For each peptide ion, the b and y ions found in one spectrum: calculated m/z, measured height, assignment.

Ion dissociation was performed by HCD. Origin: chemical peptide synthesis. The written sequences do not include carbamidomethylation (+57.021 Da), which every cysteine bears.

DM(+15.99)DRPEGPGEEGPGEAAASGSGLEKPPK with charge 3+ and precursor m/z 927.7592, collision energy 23
244.166 97 y2
341.218 999 y3
469.313 216 y4
534.198 163 b4
535.796 89 y11 2+
550.719 78 b10 2+
571.314 224 y12 2+
598.356 119 y5
606.833 200 y13 2+
643.751 108 b12 2+
720.788 116 b14 2+
748.391 448 y16 2+
760.293 278 b6
768.461 219 y7
776.902 431 y17 2+
785.310 511 b15 2+
820.828 422 b16 2+
841.423 138 y18 2+
856.347 620 b17 2+
891.865 306 b18 2+
912.515 468 y9
935.381 121 b19 2+
999.547 571 y10
1011.492 168 y22 2+
1070.584 500 y11
1100.431 160 b10
1141.621 344 y12
1212.658 237 y13
1221.030 128 b25 2+
1229.474 228 b11
1286.495 330 b12

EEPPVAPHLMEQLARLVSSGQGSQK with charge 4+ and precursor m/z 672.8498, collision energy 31
147.113 185 y1
259.092 253 b2
419.225 80 y4
609.333 347 y12 2+
611.328 56 y17 3+
657.014 283 y18 3+
689.365 550 y19 3+
691.337 36 y7
713.044 165 y20 3+
729.905 171 y14 2+
736.366 43 b13 2+
746.067 102 y21 3+
757.391 43 b21 3+
778.418 999 y22 3+
794.426 342 y15 2+
810.769 996 y23 3+
859.946 418 y16 2+
877.437 46 y9
985.018 61 y18 2+
1033.544 316 y19 2+
1069.063 64 y20 2+
1118.597 48 y21 2+

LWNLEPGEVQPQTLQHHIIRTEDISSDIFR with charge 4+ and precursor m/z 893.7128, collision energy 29
175.119 59 y1
300.171 248 b2
414.214 380 b3
435.271 65 y3
527.298 108 b4
656.340 136 b5
656.341 136 y16 3+
726.378 27 y12 2+
802.756 84 y20 3+
837.446 128 y7
878.465 37 y22 3+
919.979 34 y15 2+
940.486 61 y24 3+
972.837 999 y25 3+
984.008 38 y16 2+
1004.505 60 b17 2+
1015.851 70 y26 3+
1091.074 38 y18 2+
1091.560 105 y28 3+
1203.630 507 y20 2+
1267.659 64 y21 2+
1458.752 54 y25 2+

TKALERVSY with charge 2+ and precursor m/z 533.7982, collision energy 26
182.081 30 y1
230.150 332 b2
269.113 53 y2
301.187 85 b3
350.211 5 b6 2+
368.182 5 y3
399.745 36 b7 2+
414.271 32 b4
443.261 95 b8 2+
483.274 152 y8 2+
524.283 47 y4
543.314 18 b5
653.325 118 y5
699.415 15 b6
766.409 230 y6
798.483 41 b7
837.446 999 y7
885.515 13 b8
965.541 4 y8

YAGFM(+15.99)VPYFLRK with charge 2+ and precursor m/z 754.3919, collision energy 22
147.113 27 y1
235.108 96 b2
292.129 85 b3
303.214 87 y2
416.298 52 y3
439.198 64 b4
535.297 42 y8 2+
563.366 47 y4
586.233 138 b5
608.831 123 y9 2+
637.342 775 y10 2+
672.860 214 y11 2+
681.339 107 b11 2+
685.301 363 b6
726.430 29 y5
782.354 17 b7
823.482 999 y6
922.551 215 y7
945.417 22 b8
1069.586 172 y8
1092.486 25 b9
1205.570 34 b10
1216.655 19 y9
1273.676 81 y10
1361.671 25 b11

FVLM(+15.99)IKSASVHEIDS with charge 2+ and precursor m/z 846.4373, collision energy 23
247.144 62 b2
334.161 26 y3
360.228 26 b3
463.203 58 y4
507.264 80 b4
600.262 225 y5
615.339 211 b11 2+
620.348 102 b5
666.827 48 y12 2+
679.860 968 b12 2+
723.369 447 y13 2+
736.403 994 b13 2+
748.443 36 b6
786.363 57 y7
793.916 999 b14 2+
906.512 64 b8
944.432 97 y9
1072.527 115 y10
1092.612 155 b10
1185.611 53 y11
1229.671 59 b11

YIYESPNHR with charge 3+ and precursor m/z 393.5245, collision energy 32
175.119 354 y1
262.140 246 y4 2+
277.155 218 b2
305.656 180 y5 2+
312.178 232 y2
370.178 21 y6 2+
426.221 295 y3
451.709 118 y7 2+
523.274 999 y4
610.306 747 y5
739.348 408 y6
902.411 106 y7

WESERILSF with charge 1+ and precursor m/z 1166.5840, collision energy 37
253.118 109 y2
316.129 701 b2
403.161 338 b3
532.204 166 b4
635.388 430 y5
688.305 999 b5
764.430 92 y6
801.389 115 b6
851.462 647 y7
914.473 186 b7
980.505 78 y8
1001.505 178 b8